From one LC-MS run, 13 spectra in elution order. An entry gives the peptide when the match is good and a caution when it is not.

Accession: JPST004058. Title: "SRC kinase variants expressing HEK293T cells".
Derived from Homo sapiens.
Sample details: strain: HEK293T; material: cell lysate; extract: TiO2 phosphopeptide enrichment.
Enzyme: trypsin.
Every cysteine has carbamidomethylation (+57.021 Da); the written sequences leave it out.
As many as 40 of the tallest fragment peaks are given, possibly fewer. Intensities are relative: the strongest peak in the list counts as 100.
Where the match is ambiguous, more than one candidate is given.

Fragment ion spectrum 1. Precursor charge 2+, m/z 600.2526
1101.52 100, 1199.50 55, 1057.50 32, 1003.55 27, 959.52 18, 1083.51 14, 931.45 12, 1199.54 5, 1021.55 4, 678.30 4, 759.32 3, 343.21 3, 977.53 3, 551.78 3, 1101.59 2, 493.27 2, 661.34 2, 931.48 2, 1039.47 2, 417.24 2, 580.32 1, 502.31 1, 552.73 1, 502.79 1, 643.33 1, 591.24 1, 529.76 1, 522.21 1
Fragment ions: y(3) (343.21) | y(6) (678.30) | y(8) (931.45) | b(4) (522.21) | y(6)-H3PO4 (580.32) | y(8)-H3PO4²⁺ (417.24) | b(7)-H3PO4 (759.32) | precursor-H2O²⁺ (591.24) | precursor (1199.50)
Peptide matches:
#1 TS[+79.9663]PRPAS[+79.9663]PAR | high
Molecular formula: C43H76N16O20P2 | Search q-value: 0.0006 | Protein's organism: Homo sapiens | Measured neutral mass: 1198.491 Da

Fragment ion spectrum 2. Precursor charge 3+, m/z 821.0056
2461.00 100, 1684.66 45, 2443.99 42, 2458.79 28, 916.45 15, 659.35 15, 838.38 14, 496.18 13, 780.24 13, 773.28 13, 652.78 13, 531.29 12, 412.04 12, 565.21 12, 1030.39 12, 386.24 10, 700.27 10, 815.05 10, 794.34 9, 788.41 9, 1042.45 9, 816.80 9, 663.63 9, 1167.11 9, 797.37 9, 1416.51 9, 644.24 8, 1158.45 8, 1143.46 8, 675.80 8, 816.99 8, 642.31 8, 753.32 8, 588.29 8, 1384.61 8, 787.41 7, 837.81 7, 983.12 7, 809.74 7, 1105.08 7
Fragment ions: y(4) (531.29) | y(5) (659.35) | y(6) (787.41) | y(7) (916.45) | b(11) (1158.45) | b(12)²⁺ (644.24) | b(13) (1416.51) | b(14)²⁺ (773.28) | b(15)²⁺ (837.81) | precursor (2461.00)
Peptide matches:
#1 S[+79.9663]ASNGSKTDTEEEEEQQQQQK | very low
#2 SASNGS[+79.9663]KTDTEEEEEQQQQQK | very low
#3 SAS[+79.9663]NGSKTDTEEEEEQQQQQK | very low
#4 SASNGSKT[+79.9663]DTEEEEEQQQQQK | very low
The peaks do not settle the modification site.
Measured neutral mass: 2459.995 Da

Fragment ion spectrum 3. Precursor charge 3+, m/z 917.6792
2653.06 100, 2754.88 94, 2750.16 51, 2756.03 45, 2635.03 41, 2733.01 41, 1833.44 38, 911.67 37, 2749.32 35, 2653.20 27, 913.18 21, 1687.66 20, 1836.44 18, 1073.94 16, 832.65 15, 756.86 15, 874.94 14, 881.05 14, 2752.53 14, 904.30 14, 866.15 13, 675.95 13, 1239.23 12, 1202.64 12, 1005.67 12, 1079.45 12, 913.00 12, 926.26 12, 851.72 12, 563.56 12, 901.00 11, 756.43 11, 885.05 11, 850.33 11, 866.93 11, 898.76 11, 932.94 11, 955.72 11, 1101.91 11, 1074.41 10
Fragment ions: y(13)²⁺ (756.86) | precursor-H2O³⁺ (911.67)
Peptide matches:
#1 S[+79.9663]DGACDS[+79.9663]PSSDKENSSQIAQDHQK | very low
#2 SDGACDS[+79.9663]PS[+79.9663]SDKENSSQIAQDHQK | very low
#3 S[+79.9663]DGACDSPS[+79.9663]SDKENSSQIAQDHQK | very low
The peaks do not settle the modification site.
Measured neutral mass: 2750.016 Da

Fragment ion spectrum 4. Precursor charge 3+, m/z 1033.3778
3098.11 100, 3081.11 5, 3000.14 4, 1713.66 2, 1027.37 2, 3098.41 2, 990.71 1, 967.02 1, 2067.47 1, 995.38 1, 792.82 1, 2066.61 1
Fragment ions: y(15)²⁺ (792.82) | y(16) (1713.66) | precursor-H2O³⁺ (1027.37) | precursor (3098.11)
Peptide matches:
#1 DSGNNS[+79.9663]GDQATEEEEGGYSCGTAESHDSK | very low
#2 DS[+79.9663]GNNSGDQATEEEEGGYSCGTAESHDSK | very low
#3 DSGNNSGDQAT[+79.9663]EEEEGGYSCGTAESHDSK | very low
The peaks do not settle the modification site.
Measured neutral mass: 3097.112 Da

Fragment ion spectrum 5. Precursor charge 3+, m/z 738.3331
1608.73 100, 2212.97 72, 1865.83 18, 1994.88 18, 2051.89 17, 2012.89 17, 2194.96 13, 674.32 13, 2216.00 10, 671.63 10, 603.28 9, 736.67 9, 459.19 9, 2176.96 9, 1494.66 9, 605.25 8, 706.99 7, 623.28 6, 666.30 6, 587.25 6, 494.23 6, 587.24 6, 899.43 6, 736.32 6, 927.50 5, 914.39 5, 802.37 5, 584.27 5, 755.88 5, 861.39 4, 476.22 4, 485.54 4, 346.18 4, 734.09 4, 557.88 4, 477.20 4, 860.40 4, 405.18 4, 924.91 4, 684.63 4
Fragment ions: y(14) (1608.73) | y(16) (1865.83) | y(17) (2012.89) | y(17)³⁺ (671.63) | b(4) (477.20) | b(5) (605.25) | y(13)-NH3 (1494.66) | y(14)-H3PO4²⁺ (755.88) | y(16)-NH3²⁺ (924.91) | y(17)-H2O (1994.88) | b(4)-H2O (459.19) | b(5)-H2O (587.25) | b(8)-NH3 (914.39) | precursor (2212.97) | int FEQ (405.18) | int AFEQ (476.22)
Peptide matches:
#1 EAFEQPQTSST[+79.9663]PPRDLDSK | low
#2 EAFEQPQTSS[+79.9663]TPPRDLDSK | very low
#3 EAFEQPQTS[+79.9663]STPPRDLDSK | very low
The peaks do not settle the modification site.
Protein's organism: Homo sapiens | Measured neutral mass: 2211.977 Da

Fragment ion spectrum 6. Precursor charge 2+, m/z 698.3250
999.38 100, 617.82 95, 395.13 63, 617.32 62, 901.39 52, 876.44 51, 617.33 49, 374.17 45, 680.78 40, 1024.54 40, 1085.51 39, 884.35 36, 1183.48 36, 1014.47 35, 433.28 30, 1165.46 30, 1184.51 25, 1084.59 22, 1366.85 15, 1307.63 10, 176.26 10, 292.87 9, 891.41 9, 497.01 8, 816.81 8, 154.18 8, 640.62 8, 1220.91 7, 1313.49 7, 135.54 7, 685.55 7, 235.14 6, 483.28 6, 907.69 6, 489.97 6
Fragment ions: y(8) (884.35) | y(9) (999.38) | y(11) (1183.48) | y(9)-H3PO4 (901.39) | y(10)-H3PO4 (1014.47) | y(11)-H3PO4 (1085.51) | y(11)-H2O (1165.46)
Peptide matches:
#1 VIAIDSDAES[+79.9663]PAK | high
Molecular formula: C56H95N14O25P | Protein's organism: Homo sapiens | Measured neutral mass: 1394.635 Da

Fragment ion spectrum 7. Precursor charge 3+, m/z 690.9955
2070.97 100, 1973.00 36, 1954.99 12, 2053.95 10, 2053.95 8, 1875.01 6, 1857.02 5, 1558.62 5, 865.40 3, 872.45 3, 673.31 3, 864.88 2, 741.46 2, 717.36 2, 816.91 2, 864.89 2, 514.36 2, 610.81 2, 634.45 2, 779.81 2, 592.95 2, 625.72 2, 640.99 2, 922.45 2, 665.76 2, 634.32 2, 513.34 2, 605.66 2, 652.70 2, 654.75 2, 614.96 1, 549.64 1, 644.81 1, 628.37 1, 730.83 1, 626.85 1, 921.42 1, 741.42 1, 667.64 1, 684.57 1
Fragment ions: y(4) (513.34) | y(5) (628.37) | y(6) (741.46) | y(10)²⁺ (610.81) | y(12)²⁺ (717.36) | y(14)²⁺ (864.89) | y(15)²⁺ (921.42) | b(11)²⁺ (665.76) | b(13) (1558.62) | b(13)²⁺ (779.81) | y(15)-H3PO4²⁺ (872.45) | b(12)-H3PO4²⁺ (673.31) | b(13)-H3PO4²⁺ (730.83) | precursor (2070.97) | y(14)²⁺ M+1 (865.40)
Peptide matches:
#1 TQLS[+79.9663]QGRSS[+79.9663]PQLDPLRK | moderate
#2 TQLS[+79.9663]QGRS[+79.9663]SPQLDPLRK | very low
The peaks do not settle the modification site.
Protein's organism: Homo sapiens | Measured neutral mass: 2069.965 Da

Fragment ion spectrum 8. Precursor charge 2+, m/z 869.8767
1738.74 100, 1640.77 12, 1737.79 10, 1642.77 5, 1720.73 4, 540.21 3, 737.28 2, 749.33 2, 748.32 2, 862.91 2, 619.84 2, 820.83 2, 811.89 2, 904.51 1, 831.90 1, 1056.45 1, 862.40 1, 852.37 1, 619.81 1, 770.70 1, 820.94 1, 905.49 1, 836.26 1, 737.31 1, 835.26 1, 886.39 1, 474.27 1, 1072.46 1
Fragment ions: y(4) (474.27) | b(5) (540.21) | b(7) (835.26) | y(11)-H3PO4²⁺ (619.81) | b(7)-H3PO4 (737.28) | precursor (1738.74) | b(7) M+1 (836.26)
Peptide matches:
#1 [+42.0106]-SESGHS[+79.9663]QPGLYGIER | high
Molecular formula: C70H108N21O29P | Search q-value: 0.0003 | Protein's organism: Homo sapiens | Measured neutral mass: 1737.739 Da

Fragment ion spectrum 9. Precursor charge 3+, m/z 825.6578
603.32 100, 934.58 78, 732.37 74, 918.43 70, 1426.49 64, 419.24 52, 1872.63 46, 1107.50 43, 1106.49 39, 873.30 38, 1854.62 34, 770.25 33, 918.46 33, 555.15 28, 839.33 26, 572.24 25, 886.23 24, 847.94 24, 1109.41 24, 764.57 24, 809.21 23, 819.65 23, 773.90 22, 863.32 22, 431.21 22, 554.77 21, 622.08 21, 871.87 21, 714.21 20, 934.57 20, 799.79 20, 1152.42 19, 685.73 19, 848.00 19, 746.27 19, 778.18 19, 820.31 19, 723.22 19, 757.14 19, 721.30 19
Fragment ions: y(3) (419.24) | y(5) (603.32) | y(6) (732.37) | y(7)²⁺ (431.21) | y(8) (918.43) | y(10) (1106.49) | b(4) (555.15) | b(13) (1426.49) | b(17) (1872.63) | y(15)-H2O²⁺ (839.33) | b(8)-H2O (863.32) | b(14)-H2O²⁺ (770.25) | b(17)-H2O (1854.62) | precursor-H2O³⁺ (819.65) | y(10) M+1 (1107.50)
Peptide matches:
#1 HSSY[+79.9663]PAGTEDDEGMGEEPSPFR | moderate
#2 HS[+79.9663]SYPAGTEDDEGMGEEPSPFR | very low
The peaks do not settle the modification site.
Protein's organism: Homo sapiens | Measured neutral mass: 2473.952 Da

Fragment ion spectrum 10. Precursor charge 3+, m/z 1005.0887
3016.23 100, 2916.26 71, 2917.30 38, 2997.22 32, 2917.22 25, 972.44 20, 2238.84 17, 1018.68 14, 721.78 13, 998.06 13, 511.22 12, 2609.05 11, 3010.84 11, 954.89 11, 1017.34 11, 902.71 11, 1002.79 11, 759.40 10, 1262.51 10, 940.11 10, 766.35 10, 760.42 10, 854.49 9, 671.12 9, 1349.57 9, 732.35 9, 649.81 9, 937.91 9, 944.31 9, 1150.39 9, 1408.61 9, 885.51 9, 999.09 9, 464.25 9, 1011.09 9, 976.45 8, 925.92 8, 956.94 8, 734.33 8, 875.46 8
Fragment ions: y(8) (976.45) | b(17)²⁺ (954.89) | b(23) (2609.05) | b(7)-H2O (759.40) | precursor-H3PO4³⁺ (972.44) | precursor-H2O³⁺ (999.09)
Peptide matches:
#1 YLVDGTKPNAGS[+79.9663]EEIS[+79.9663]SEDDELVEEK | very low
#2 YLVDGT[+79.9663]KPNAGSEEIS[+79.9663]SEDDELVEEK | very low
#3 YLVDGTKPNAGSEEIS[+79.9663]S[+79.9663]EDDELVEEK | very low
#4 YLVDGTKPNAGS[+79.9663]EEISS[+79.9663]EDDELVEEK | very low
The peaks do not settle the modification site.
Measured neutral mass: 3012.244 Da

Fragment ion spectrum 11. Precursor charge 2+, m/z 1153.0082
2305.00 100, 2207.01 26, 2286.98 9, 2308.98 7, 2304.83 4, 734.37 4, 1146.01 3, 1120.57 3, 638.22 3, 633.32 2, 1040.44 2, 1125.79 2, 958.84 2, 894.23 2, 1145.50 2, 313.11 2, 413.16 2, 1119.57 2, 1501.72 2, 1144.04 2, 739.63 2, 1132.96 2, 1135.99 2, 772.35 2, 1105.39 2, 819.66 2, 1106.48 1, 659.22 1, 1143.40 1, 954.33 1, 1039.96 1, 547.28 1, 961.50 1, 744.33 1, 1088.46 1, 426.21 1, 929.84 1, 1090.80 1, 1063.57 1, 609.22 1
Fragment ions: y(5) (633.32) | y(6) (734.37) | y(8) (961.50) | y(10) (1119.57) | b(5) (638.22) | b(10)-H3PO4 (1088.46) | b(11)-H3PO4 (1145.50)
Peptide matches:
#1 NIS[+79.9663]QDMTQTSGTNLTSEELR | low
#2 NISQDMTQTS[+79.9663]GTNLTSEELR | very low
#3 NISQDMTQT[+79.9663]SGTNLTSEELR | very low
The peaks do not settle the modification site.
Protein's organism: Homo sapiens | Measured neutral mass: 2304.002 Da

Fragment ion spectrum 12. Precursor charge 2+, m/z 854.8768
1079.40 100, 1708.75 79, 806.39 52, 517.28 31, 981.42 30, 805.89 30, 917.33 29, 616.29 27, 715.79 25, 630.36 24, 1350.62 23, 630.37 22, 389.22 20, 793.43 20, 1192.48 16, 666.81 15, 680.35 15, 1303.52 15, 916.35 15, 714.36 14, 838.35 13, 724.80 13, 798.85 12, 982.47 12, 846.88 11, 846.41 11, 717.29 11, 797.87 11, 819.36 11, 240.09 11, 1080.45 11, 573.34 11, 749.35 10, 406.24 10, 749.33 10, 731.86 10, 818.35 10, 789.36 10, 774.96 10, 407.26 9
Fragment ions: y(9) (1079.40) | y(10) (1192.48) | y(12)²⁺ (724.80) | b(3) (389.22) | b(4) (517.28) | b(5) (630.36) | b(6) (793.43) | y(6)-H3PO4 (616.29) | y(8)-H3PO4 (818.35) | y(9)-H3PO4 (981.42) | y(11)-NH3 (1303.52) | y(12)-H3PO4 (1350.62) | y(12)-H2O²⁺ (715.79) | y(13)-H3PO4²⁺ (749.35) | precursor-H3PO4²⁺ (805.89) | precursor (1708.75) | precursor-H3PO4²⁺ M+1 (806.39)
Peptide matches:
#1 LFQQIYSDGS[+79.9663]DEVK | moderate
#2 LFQQIYS[+79.9663]DGSDEVK | very low
The peaks do not settle the modification site.
Protein's organism: Homo sapiens | Measured neutral mass: 1707.739 Da

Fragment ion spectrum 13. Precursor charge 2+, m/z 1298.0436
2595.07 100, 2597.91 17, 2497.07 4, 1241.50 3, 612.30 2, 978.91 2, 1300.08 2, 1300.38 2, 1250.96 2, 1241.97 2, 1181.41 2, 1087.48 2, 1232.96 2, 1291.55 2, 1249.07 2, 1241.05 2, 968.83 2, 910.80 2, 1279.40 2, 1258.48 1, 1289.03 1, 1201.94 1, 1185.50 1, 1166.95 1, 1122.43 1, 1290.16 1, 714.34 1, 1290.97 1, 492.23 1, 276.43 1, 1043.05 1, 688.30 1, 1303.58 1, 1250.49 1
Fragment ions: y(4) (492.23) | precursor-H3PO4²⁺ (1249.07) | precursor-H2O²⁺ (1289.03) | precursor (2595.07)
Peptide matches:
#1 EPVVATVALTEARDS[+79.9663]DSS[+79.9663]DTDEK | very low
#2 EPVVATVALTEARDS[+79.9663]DS[+79.9663]SDTDEK | very low
#3 EPVVAT[+79.9663]VALTEARDSDS[+79.9663]SDTDEK | very low
#4 EPVVAT[+79.9663]VALTEARDSDSS[+79.9663]DTDEK | very low
The peaks do not settle the modification site.
Measured neutral mass: 2594.073 Da